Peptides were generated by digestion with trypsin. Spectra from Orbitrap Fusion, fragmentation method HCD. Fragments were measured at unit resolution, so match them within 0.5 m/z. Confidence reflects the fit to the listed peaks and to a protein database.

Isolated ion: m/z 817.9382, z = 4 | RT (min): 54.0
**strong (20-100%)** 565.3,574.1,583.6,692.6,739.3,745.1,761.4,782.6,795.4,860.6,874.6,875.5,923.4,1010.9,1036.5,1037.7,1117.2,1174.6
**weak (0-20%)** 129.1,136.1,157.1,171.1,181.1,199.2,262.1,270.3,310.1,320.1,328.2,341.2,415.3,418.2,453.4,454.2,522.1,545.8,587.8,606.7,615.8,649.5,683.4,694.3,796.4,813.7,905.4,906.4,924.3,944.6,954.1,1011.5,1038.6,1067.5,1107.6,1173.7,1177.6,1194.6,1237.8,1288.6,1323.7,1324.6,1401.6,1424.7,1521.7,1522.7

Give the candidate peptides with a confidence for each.
IREQIARGELKPGDALPTESALQTEFGVSR - 99%

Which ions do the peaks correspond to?
136.1: b2++, 157.1: y1-H2O, 181.1: y3++, 262.1: y2, 270.3: b2, 418.2: y4, 565.3: y5, 583.6: b16+++, 615.8: b17+++, 649.5: b18+++, 683.4: a6, 692.6: b19+++, 694.3: y6, 745.1: b21+++, 761.4: y14++, 782.6: b14++ or y22+++, 795.4: y7, 796.4: y7 isotope, 813.7: p-H2O++++, 874.6: b16++, 905.4: y8-H2O, 906.4: y8-NH3 or b8-H2O, 923.4: y8, 924.3: y8 isotope, 1036.5: y9, 1037.7: y9 isotope, 1107.6: y10, 1117.2: b21++, 1173.7: b22++, 1177.6: y11-NH3, 1194.6: y11, 1237.8: b23++, 1288.6: b24++, 1323.7: y12, 1324.6: y12 isotope, 1424.7: y13, 1521.7: y14, 1522.7: y14 isotope